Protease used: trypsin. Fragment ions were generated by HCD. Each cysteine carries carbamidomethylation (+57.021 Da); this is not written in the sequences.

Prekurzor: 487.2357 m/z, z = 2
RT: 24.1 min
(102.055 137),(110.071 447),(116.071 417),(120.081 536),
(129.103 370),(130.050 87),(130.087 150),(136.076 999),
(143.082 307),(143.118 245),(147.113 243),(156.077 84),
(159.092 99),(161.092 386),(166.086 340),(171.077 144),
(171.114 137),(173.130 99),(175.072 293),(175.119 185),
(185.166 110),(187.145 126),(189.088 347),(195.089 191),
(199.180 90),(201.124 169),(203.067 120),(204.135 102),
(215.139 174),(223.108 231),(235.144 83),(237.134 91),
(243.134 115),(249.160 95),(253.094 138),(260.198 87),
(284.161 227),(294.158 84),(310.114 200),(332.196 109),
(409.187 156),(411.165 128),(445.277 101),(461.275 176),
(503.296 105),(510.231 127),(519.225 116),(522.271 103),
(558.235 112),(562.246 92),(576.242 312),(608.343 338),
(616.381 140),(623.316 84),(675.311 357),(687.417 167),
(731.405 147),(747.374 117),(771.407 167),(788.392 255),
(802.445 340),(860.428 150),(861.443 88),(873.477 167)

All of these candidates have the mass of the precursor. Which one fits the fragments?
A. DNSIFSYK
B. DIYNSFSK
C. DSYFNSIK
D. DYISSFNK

DSYFNSIK, choice C.

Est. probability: 98%
Assignments: 147.11 is y1; 260.20 is y2; 461.28 is y4; 608.34 is y5; 771.41 is y6; 203.07 is b2; 129.10 is y1-H2O; 130.09 is y1-NH3; 175.07 is a2; 120.08 is Imm-F; 136.08 is Imm-Y